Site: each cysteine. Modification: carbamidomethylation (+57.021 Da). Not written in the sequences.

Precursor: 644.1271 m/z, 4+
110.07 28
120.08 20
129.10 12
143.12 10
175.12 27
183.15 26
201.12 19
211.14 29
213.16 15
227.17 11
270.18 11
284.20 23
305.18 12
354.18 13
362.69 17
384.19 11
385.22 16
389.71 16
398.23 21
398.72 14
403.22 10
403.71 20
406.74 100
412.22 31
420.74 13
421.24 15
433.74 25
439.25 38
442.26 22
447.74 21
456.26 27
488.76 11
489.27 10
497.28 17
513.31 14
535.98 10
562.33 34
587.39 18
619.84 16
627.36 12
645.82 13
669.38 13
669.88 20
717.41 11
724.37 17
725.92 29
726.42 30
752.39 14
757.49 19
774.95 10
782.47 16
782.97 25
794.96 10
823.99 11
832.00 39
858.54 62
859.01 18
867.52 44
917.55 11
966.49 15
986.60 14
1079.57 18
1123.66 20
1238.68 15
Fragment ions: 110.07 (H immonium) | 175.12 (y1) | 201.12 (int. LS) | 213.16 (int. VL) | 227.17 (int. LL) | 270.18 (int. VAV) | 284.20 (int. AVL) | 305.18 (b5-H2O++) | 362.69 (b6-NH3++) | 385.22 (b3) | 412.22 (b7-NH3++) | 420.74 (b7++) | 447.74 (b8-NH3++) | 456.26 (b8++) | 497.28 (b9-NH3++) | 513.31 (b4) | 562.33 (b10++) | 587.39 (y5) | 619.84 (y11++) | 627.36 (b5) | 669.38 (y12++) | 669.88 (y12++ 13C) | 717.41 (b13-NH3++) | 724.37 (b6-NH3) | 725.92 (b13++) | 726.42 (b13++ 13C) | 757.49 (y7) | 782.47 (y14++) | 782.97 (y14++ 13C) | 832.00 (y15++) | 858.54 (y8) | 859.01 (y16-NH3++) | 867.52 (y16++) | 986.60 (y9) | 1123.66 (b10) | 1238.68 (y11)
Potential peptides:
* RLDKNNVAVLLVDHQTGLLSLVR | 0.99
Elemental formula: C113H197N35O33 | Precursor error: -0.8 ppm | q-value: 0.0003

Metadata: Metaproteomic analysis of biological traces recovered from historical garments to identify proteins from humans, microbes and other organisms. Thirteen textile samples were analysed. The sample: material: biological traces on historical clothing; extract: SDS-PAGE single band, trypsin digest. Protein cleavage by trypsin. The instrument in this experiment was Orbitrap Astral.